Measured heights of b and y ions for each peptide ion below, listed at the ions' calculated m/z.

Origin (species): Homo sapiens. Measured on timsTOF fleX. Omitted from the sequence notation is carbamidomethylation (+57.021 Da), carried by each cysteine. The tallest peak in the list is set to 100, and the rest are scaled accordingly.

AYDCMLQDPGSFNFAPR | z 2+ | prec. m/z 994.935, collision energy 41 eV
[882.35,11] <b7>
[895.44,29] <y8>
[992.49,100] <y9>
[997.38,96] <b8>
[1107.52,40] <y10>

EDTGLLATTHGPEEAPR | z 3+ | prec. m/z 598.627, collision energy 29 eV
[639.83,51] <y12++>
[726.34,100] <b14++>
[775.40,44] <y15++>
[892.43,100] <y8>
[993.47,84] <y9>
[1094.52,46] <y10>
[1096.53,39] <b11>
[1165.56,86] <y11>

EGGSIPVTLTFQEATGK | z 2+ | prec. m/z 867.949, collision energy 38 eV
[854.46,7] <b9>
[881.44,100] <y8>
[955.51,19] <b10>
[994.52,41] <y9>
[1095.57,57] <y10>
[1291.69,7] <y12>

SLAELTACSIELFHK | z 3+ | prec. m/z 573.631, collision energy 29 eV
[401.20,70] <b4>
[514.29,68] <b5>
[759.88,100] <y13++>
[846.40,13] <b8>
[873.48,28] <y7>
[1033.51,43] <y8>
[1104.55,49] <y9>

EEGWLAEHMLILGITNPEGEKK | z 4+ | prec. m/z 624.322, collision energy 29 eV
[902.46,19] <y8>
[904.46,51] <b16++>
[904.98,100] <y16++>
[940.50,46] <y17++>
[952.42,82] <b8>
[1072.56,77] <y10>
[1083.46,86] <b9>

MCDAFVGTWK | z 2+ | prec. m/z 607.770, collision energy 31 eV
[478.14,11] <b4>
[737.40,54] <y6>
[808.44,29] <y7>
[882.35,47] <b8>
[923.46,60] <y8>
[1083.49,100] <y9>

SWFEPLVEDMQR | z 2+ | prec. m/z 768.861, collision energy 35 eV
[777.36,5] <y6>
[859.43,22] <b7>
[890.44,20] <y7>
[987.49,100] <y8>
[988.48,40] <b8>
[1103.50,19] <b9>
[1116.54,39] <y9>

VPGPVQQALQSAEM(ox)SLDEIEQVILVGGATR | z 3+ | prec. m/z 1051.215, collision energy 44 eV
[786.48,18] <y8>
[885.55,15] <y9>
[890.51,22] <b9>
[1013.61,67] <y10>
[1018.57,100] <b10>
[1142.65,96] <y11>
[1351.69,42] <y25++>
[1384.78,54] <y13>

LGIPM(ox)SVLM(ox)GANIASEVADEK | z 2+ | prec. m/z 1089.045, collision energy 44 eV
[690.33,54] <y6>
[848.40,12] <y8>
[961.48,70] <y9>
[974.50,12] <b9>
[1075.53,43] <y10>
[1102.56,100] <b11>

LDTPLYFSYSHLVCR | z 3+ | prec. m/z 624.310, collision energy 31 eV
[703.37,28] <b6>
[850.43,93] <b7>
[879.42,17] <y14++>
[934.46,100] <y7>
[1021.49,50] <y8>
[1168.56,64] <y9>

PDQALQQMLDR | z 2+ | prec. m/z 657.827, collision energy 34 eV
[781.38,16] <b7>
[903.47,39] <y7>
[974.51,100] <y8>
[1025.51,7] <b9>
[1102.57,7] <y9>
[1140.54,20] <b10>

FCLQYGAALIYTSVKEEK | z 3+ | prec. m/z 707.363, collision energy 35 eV
[906.99,46] <y16++>
[983.50,53] <y8>
[987.49,100] <b17++>
[1024.49,44] <b9>
[1096.59,35] <y9>